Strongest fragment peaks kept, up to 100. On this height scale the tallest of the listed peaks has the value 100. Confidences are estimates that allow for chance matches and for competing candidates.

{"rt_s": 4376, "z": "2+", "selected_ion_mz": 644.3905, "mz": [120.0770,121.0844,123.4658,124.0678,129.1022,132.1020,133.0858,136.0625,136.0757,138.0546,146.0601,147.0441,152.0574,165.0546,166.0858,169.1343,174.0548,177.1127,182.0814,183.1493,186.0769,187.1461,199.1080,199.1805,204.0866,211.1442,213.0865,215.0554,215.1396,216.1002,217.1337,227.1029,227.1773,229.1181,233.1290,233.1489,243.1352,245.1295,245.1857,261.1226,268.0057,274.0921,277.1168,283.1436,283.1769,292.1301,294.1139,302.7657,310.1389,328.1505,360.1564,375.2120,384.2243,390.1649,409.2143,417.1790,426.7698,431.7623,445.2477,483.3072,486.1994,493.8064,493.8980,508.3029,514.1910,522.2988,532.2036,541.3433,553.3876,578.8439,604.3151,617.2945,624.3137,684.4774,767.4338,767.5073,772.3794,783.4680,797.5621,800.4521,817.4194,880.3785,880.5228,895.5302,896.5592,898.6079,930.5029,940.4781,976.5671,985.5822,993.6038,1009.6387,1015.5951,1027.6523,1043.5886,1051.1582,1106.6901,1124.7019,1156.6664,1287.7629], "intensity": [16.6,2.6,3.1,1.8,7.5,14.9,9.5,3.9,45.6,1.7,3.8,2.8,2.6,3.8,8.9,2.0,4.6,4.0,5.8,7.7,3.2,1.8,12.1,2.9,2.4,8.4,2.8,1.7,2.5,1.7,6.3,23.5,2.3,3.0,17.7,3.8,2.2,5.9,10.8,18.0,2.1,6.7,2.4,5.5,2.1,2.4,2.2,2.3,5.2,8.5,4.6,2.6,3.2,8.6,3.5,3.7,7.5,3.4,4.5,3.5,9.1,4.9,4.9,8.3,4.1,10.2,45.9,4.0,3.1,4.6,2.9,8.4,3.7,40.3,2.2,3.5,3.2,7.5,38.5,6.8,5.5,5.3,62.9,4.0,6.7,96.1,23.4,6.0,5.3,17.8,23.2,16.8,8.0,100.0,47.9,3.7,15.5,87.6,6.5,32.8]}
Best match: YPETLGRLLIL (99%)
Modified residues: none | Elemental formula: C61H102N14O16 | Calculated mass: 1286.7598 Da | Bonds covered: 9 of 10 | Measured neutral mass: 1286.766 Da | Residues the ladder does not order: G6-R7
Identified fragments: y1 (132.10) | y2 (245.19) | y6 (684.48) | y7 (797.56) | y8 (898.61) | y9 (1027.65) | y10 (1124.70) | b2 (261.12) | b3 (390.16) | b7 (817.42) | b7 2+ (409.21) | b8 (930.50) | b9 (1043.59) | b9 2+ (522.30) | b10 (1156.67) | b10 2+ (578.84) | y2-H2O (227.18) | y9-H2O (1009.64) | y10-H2O (1106.69) | a2 (233.13) | a9 (1015.60) | prec (1287.76) | int. TL-CO (187.15) | int. PE-CO (199.11) | int. TL (215.14) | int. PE (227.10) | int. PET-H2O (310.14) | int. PET (328.15) | imm Y (136.08)

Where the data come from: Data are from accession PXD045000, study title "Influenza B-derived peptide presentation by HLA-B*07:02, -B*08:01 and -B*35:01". The sample was obtained from Homo sapiens. The study identifies influenza B virus peptides presented by HLA-B*07:02, -B*08:01 and -B*35:01, using C1R B-lymphoblastoid cells transfected with each allele, infected with influenza B or left uninfected, and profiling HLA class I immunopeptidomes. This deposit holds the uninfected C1R.B*07:02 and C1R.B*35:01 samples, each split into 9 peptide fraction pools. The sample: strain: C1R.B*35:01; material: B-lymphoblastoid cells; genotype: transfected with HLA-B*35:01; treatment: uninfected; extract: HLA class I peptides immunopurified with W6/32 antibody; fraction: pool 9. Undigested sample; no protease applied. Instrument for these spectra: Q Exactive.